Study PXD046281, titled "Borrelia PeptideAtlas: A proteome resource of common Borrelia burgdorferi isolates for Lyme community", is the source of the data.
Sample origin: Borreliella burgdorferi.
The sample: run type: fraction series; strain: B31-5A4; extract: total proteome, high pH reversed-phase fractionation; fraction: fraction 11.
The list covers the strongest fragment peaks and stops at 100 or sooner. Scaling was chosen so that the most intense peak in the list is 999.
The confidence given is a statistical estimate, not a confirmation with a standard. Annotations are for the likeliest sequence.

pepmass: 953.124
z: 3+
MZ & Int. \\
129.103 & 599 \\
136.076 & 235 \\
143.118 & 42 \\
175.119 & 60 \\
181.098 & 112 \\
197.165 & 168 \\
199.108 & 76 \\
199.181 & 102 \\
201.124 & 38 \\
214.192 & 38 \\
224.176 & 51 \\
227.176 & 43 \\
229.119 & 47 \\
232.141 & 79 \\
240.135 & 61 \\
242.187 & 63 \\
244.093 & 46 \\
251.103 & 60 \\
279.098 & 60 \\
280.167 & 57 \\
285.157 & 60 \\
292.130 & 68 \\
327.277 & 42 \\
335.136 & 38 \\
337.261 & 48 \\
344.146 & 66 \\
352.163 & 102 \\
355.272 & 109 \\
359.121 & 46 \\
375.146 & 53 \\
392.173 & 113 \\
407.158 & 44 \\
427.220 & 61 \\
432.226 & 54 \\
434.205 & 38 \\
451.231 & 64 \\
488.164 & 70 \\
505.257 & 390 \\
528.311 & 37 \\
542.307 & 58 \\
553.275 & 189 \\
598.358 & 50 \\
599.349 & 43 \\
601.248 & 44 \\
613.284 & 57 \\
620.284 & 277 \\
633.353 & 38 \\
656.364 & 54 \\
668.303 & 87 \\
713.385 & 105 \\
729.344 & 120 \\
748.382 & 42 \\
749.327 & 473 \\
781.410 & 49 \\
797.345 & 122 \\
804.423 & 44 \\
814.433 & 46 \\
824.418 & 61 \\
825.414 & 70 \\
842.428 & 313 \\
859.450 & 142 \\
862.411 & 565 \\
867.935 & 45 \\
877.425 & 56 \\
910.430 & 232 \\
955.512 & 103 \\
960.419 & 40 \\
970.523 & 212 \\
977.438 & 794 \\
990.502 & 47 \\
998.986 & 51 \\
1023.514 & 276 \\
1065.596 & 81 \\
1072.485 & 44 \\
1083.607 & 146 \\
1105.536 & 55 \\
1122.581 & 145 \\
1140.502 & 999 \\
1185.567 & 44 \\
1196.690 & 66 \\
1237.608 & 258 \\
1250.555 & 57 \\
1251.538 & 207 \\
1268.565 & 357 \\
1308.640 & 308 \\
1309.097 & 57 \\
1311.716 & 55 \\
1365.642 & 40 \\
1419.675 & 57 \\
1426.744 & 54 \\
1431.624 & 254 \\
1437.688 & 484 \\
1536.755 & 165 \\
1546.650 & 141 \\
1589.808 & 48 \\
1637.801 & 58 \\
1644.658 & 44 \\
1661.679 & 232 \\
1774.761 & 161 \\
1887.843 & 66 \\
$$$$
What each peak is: 175.12 y1; 232.14 y2; 392.17 y3; 505.26 y4; 620.28 y5; 749.33 y6; 862.41 y7; 977.44 y8; 1140.50 y9; 1268.57 y10; 1431.62 y11; 1546.65 y12; 1661.68 y13; 1774.76 y14; 1887.84 y15; 910.43 y22(3+); 242.19 b2; 355.27 b3; 598.36 b5; 713.39 b6; 842.43 b7; 970.52 b8; 1083.61 b9; 542.31 b9(2+); 1196.69 b10; 1311.72 b11; 656.36 b11(2+); 1426.74 b12; 1589.81 b13; 375.15 y3-NH3; 960.42 y8-NH3; 1250.56 y10-H2O; 1251.54 y10-NH3; 1644.66 y13-NH3; 224.18 b2-H2O; 337.26 b3-H2O; 824.42 b7-H2O; 1065.60 b9-H2O; 214.19 a2; 327.28 a3; 814.43 a7; 199.18 II-CO internal; 201.12 ID-CO internal; 227.18 II internal; 229.12 ID internal; 244.09 NE internal; 251.10 DY-CO internal; 279.10 DY internal; 292.13 YQ internal; 344.15 IDD internal; 359.12 NED internal; 407.16 DYQ internal; 488.16 NEDE internal; 136.08 Y immonium
Hits:
1) KIINEDEKIIDDYQYDIEDLC(cam)GR (0.99)
Modified residues: carbamidomethylation on C21; Formula: C123H193N31O45S; Monoisotopic mass: 2856.3488 Da